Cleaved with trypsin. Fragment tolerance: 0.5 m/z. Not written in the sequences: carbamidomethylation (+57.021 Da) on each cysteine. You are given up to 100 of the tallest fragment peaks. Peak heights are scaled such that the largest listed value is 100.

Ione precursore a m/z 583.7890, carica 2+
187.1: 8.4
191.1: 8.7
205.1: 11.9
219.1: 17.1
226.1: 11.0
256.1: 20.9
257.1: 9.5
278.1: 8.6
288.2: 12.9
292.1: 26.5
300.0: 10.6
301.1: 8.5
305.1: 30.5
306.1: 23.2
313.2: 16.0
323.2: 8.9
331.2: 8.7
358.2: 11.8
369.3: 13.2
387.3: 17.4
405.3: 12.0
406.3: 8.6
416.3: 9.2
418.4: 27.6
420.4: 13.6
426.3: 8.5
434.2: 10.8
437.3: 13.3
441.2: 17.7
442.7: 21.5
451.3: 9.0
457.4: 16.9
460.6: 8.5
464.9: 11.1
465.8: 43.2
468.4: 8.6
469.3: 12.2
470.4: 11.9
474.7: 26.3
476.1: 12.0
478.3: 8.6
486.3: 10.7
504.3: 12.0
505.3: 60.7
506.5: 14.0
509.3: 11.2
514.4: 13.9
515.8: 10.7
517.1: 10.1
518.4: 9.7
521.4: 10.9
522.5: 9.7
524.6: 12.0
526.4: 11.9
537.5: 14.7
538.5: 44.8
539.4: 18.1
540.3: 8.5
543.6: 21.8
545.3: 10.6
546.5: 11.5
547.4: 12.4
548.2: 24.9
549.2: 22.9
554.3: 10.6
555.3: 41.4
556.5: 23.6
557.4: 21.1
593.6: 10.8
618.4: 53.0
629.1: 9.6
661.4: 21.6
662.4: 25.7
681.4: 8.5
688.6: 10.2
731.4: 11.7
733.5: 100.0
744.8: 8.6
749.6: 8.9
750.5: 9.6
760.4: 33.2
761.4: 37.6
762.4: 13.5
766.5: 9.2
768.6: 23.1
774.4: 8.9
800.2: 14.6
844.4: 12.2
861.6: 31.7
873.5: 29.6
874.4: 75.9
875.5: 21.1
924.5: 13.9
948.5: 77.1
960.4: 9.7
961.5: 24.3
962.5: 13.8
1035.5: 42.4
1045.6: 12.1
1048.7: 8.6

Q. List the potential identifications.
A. MSSQDLSISAK
Est. probability: 99%
Competing matches: -

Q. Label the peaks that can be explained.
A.
  191.1 a2+
  219.1 b2+
  278.1 a3+
  288.2 b3-H2O+ or y3-NH3+
  305.1 y3+
  306.1 b3+
  416.3 b4-H2O+
  418.4 y4+
  434.2 b4+
  505.3 y5+
  506.5 y5+ isotope
  618.4 y6+
  662.4 b6+
  733.5 y7+
  844.4 b8-H2O+ or y8-NH3+
  861.6 y8+
  948.5 y9+
  1035.5 y10+

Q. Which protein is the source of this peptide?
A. Mitochondrial glutamate carrier 2 (Slc25a18, Q9DB41, Mus musculus), residues 6 to 16.

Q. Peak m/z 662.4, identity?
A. At m/z 662.4 the ion is b6+, which denotes the first 6 residues (MSSQDL), charge 1+.